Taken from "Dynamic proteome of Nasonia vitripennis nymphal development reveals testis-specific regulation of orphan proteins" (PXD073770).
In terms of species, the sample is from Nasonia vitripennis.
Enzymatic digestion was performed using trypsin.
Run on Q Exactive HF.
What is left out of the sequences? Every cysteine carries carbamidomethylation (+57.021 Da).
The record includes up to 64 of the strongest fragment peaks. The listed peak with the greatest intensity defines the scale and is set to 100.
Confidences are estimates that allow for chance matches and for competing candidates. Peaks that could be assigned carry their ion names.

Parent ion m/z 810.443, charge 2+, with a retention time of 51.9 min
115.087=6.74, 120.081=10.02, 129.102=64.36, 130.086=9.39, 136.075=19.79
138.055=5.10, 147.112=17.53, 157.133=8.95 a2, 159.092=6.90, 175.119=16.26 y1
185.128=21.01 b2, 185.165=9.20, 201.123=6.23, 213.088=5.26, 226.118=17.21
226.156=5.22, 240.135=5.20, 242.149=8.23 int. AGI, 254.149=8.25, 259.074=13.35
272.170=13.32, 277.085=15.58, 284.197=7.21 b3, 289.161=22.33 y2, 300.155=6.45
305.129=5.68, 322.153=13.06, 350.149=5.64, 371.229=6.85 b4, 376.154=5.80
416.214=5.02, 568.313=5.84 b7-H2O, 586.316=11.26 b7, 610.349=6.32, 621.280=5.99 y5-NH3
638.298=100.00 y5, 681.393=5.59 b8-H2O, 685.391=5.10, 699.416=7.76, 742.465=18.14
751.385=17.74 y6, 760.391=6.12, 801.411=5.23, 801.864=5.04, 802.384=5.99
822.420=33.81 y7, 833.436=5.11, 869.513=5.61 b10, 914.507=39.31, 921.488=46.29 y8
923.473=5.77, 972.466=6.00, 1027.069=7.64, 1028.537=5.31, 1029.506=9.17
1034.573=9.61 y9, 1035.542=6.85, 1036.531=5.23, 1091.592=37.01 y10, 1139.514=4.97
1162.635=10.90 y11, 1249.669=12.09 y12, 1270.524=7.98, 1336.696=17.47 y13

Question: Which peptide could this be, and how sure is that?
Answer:
1. LAVSSAGIVAIPHDNR: 99%

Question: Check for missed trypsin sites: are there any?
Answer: Count: 0.